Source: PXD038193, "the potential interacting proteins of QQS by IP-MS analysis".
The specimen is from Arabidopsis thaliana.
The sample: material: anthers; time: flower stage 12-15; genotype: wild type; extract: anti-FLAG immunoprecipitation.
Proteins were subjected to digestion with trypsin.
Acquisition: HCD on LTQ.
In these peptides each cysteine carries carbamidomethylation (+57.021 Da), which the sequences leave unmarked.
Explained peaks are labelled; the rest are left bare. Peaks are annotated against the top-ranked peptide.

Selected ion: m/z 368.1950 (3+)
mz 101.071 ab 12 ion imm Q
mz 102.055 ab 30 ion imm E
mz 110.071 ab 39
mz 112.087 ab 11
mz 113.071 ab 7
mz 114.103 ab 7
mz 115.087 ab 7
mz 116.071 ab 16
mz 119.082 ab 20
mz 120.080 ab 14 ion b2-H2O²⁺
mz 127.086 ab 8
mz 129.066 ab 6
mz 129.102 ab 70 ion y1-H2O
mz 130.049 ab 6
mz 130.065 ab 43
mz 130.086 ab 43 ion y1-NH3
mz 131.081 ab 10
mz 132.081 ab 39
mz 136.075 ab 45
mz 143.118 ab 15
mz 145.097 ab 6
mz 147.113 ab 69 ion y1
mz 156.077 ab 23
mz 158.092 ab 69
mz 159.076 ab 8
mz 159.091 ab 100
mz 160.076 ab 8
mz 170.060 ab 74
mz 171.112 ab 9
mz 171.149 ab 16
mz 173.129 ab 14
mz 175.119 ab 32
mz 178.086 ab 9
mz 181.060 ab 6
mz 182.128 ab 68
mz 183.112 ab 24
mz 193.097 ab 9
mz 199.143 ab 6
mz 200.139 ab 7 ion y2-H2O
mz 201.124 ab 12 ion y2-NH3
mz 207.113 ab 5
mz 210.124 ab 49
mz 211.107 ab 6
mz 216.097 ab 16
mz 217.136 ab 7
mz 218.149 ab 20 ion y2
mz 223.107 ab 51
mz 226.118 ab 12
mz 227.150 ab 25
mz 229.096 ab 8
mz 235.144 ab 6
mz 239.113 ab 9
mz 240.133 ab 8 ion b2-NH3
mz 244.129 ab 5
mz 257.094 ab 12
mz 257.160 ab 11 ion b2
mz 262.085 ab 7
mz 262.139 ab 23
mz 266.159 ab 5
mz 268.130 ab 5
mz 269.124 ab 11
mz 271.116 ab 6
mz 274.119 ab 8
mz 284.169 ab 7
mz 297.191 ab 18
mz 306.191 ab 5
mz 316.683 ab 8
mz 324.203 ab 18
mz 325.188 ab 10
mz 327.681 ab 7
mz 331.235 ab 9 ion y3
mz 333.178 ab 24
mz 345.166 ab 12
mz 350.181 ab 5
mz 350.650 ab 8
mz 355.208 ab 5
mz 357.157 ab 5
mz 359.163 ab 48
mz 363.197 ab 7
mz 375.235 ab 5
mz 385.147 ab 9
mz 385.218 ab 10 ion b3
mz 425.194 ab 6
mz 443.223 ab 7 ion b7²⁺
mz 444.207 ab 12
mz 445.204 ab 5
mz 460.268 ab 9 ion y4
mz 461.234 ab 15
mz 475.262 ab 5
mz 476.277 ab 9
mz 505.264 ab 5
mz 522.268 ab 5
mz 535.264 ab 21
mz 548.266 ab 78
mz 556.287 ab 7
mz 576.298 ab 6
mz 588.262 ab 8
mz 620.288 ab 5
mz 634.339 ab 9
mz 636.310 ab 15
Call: KQQEEELAK
ID confidence: 0.90
Alternative assignments: none
Molecular formula: C46H79N13O18
Theoretical neutral mass: 1101.5666 Da
Precursor error: -3.1 ppm
Bonds covered: 6 of 8
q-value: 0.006
Observed mass: 1101.563 Da
Order taken from the database: K1-Q2